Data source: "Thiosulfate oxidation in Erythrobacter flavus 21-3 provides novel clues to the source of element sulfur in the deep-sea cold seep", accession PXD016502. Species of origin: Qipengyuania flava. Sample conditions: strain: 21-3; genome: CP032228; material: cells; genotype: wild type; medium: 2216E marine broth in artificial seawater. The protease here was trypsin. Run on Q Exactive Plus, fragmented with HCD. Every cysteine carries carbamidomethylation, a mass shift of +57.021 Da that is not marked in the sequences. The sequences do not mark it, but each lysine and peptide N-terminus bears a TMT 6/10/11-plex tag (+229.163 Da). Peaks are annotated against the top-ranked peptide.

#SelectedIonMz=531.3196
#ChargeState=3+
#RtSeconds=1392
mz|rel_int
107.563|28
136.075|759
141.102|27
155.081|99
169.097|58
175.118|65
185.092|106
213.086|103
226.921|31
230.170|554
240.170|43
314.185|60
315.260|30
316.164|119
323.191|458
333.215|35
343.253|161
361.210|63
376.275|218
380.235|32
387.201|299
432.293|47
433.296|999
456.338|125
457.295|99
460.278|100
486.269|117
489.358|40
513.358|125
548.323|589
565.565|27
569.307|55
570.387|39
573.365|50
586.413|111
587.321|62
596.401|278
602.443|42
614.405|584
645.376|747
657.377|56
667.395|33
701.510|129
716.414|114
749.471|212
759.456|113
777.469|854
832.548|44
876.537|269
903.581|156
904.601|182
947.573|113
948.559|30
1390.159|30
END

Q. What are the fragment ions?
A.
ion	m/z
y1 +K	376.275
y2 +G	433.296
y3 +D	548.323
y4 +P	645.376
y4++	323.191
y5 +A	716.414
b1 +L	343.253
b2 +L	456.338
b3 +G	513.358
b4 +T	614.405
b5 +Y	777.469
b6 +V	876.537
b7 +A	947.573
y4-H2O++	314.185
b4-H2O	596.401
b5-H2O	759.456
a1	315.260
a4	586.413
a5	749.471
AP-CO internal	141.102
AP internal	169.097
PD-CO internal	185.092
PD internal	213.086
imm(Y)	136.075
whole tag	230.170

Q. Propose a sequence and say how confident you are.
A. LLGTYVAPDGK
Conf.: very strong, 99%

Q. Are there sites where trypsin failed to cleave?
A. There are none.

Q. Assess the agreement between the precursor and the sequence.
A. The calculated value is m/z 531.3202, and the resulting error is -1.1 ppm.

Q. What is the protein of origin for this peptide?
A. OmpW family protein (D0Y83_09100, A0A5P6NBQ8), residues 32 to 42.

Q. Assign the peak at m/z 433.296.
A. The peak at m/z 433.296 is y2: the last 2 residues (GK), charge 1+.